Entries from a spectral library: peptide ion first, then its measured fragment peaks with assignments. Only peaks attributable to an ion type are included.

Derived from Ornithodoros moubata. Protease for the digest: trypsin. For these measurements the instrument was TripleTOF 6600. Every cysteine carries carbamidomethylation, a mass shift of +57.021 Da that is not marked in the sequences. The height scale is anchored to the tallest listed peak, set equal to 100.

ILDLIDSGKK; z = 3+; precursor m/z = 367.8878
129.101 11 y1-H2O
199.180 33 a2
201.125 40 y4-H2O++
227.179 16 b2
324.190 11 y6++
342.203 35 b3
419.265 29 y4
455.288 15 b4
534.287 100 y5
647.375 58 y6
760.456 25 y7
875.478 52 y8
988.570 38 y9
Posterior probability: 99%

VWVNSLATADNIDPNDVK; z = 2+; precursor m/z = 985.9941
246.179 30 y2
286.156 100 b2
499.275 20 b4
572.299 49 y5
586.307 30 b5
687.329 30 y6
752.420 40 b7-H2O
914.456 40 y8
1100.511 30 y10
1201.571 69 y11
1272.602 36 y12
Posterior probability: 99%

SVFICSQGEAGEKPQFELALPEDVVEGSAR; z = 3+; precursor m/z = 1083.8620
120.082 12 Imm-F
159.111 5 a2
175.119 2 y1
187.109 6 b2
261.160 2 int(FI)
334.176 25 b3
342.132 3 int(PED)
390.206 7 y4
447.259 5 b4
502.227 2 y5-NH3
519.255 4 y5
607.290 2 b5
615.316 2 int(PQFEL)
618.318 3 y6
686.352 3 int(PQFELA)
717.386 7 y7
816.407 3 y15++
822.372 4 b7
832.420 4 y8
961.450 4 y9
1008.434 2 b9
1040.496 3 y10-H2O
1058.512 100 y10
1079.476 2 b10
1171.592 16 y11
1242.636 15 y12
1258.607 2 b23-NH3++
1265.551 3 b12
1355.700 11 y13
1393.640 4 b13
2428.208 3 y23
2917.390 2 b27
Posterior probability: 99%